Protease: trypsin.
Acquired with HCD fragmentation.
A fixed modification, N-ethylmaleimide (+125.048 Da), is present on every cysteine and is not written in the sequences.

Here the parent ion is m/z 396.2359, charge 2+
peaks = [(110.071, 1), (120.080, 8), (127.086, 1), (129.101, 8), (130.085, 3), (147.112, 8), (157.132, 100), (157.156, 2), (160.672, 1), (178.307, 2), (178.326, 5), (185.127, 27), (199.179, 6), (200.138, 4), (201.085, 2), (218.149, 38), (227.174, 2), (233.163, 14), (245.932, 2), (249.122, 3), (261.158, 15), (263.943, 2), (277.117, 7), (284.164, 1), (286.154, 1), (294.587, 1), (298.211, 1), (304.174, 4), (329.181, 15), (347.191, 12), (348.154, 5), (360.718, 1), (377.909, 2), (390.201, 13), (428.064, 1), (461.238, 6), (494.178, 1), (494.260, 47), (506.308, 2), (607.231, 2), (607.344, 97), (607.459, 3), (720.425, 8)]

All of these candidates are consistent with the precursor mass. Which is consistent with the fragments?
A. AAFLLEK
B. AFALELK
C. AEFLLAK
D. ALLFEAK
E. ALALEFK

Final answer: D, ALLFEAK. Matched b and y ion counts: 3 for A, 3 for B, 7 for C, 10 for D and 6 for E.

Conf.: 0.99
Annotation: imm. F (120.08); y1-18 (129.10); y1-17 (130.09); y1 (147.11); a2 (157.13); b2 (185.13); internal LL-28 (199.18); y2-18 (200.14); internal EA (201.09); y2 (218.15); internal LL (227.17); internal LF-28 (233.16); internal FE-28 (249.12); internal LF (261.16); internal FE (277.12); b3 (298.21); y5^2 (304.17); y3-18 (329.18); y3 (347.19); internal FEA (348.15); y6^2 (360.72); internal LFE (390.20); internal LFEA (461.24); y4 (494.26); y5 (607.34); y6 (720.43)